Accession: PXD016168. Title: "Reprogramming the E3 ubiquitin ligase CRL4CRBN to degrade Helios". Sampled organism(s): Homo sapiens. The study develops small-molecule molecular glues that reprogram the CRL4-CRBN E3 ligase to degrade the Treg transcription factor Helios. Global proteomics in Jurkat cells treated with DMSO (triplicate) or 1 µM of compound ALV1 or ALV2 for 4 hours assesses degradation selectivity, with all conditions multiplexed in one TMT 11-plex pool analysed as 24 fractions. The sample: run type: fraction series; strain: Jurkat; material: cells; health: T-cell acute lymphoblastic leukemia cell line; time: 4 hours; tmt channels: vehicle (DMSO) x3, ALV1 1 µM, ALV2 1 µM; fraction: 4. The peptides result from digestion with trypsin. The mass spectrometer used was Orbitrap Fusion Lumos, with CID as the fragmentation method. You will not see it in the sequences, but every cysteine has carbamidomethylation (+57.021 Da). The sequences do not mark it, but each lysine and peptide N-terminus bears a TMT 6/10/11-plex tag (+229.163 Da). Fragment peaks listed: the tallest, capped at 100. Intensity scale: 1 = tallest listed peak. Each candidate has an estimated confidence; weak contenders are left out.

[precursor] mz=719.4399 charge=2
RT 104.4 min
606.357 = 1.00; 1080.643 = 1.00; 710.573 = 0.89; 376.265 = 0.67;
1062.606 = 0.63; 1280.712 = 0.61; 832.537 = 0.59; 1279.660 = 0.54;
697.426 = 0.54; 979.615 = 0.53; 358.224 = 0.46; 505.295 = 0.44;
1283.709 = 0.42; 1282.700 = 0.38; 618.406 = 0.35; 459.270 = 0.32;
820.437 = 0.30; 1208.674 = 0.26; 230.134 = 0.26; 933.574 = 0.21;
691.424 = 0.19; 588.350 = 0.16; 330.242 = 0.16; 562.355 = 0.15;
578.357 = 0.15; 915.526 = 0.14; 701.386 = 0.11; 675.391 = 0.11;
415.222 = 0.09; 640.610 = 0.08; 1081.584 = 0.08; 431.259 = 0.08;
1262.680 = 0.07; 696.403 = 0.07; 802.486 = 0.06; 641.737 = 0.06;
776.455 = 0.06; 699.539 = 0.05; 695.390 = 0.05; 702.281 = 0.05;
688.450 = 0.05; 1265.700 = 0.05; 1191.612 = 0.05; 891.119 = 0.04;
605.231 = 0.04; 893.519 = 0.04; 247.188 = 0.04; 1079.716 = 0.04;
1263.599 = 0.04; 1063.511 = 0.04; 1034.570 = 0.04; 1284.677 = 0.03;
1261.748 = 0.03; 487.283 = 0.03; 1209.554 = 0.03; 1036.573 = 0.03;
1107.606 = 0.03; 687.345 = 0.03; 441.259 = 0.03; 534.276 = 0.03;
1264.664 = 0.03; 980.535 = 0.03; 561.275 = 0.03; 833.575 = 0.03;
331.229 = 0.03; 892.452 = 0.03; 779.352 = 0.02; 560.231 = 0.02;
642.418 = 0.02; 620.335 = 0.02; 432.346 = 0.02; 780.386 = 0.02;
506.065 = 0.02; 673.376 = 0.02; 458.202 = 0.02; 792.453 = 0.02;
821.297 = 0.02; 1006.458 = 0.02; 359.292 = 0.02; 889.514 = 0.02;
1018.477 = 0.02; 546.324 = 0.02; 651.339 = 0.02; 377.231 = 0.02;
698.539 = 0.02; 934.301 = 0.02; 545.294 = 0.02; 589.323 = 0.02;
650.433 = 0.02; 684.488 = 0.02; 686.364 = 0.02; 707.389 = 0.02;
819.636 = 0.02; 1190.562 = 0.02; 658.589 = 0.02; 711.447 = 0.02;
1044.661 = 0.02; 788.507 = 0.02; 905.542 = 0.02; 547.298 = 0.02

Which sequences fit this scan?
QTFITLEK
Confidence in the match: secure, 99%

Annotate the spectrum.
{"376.265": "y1", "618.406": "y3", "832.537": "y5", "979.615": "y6", "1080.643": "y7", "358.224": "b1", "459.270": "b2", "606.357": "b3", "933.574": "b6", "1062.606": "b7", "441.259": "b2-H2O", "588.350": "b3-H2O", "589.323": "b3-NH3", "802.486": "b5-H2O", "915.526": "b6-H2O", "330.242": "a1", "578.357": "a3"}

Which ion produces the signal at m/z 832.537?
The signal at m/z 832.537 corresponds to y5, namely the last 5 residues (ITLEK), charge 1+.

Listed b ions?
b1, b2, b3, b6 and b7.

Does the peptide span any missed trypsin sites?
No site was missed.

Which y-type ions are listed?
y1, y3, y5, y6 and y7.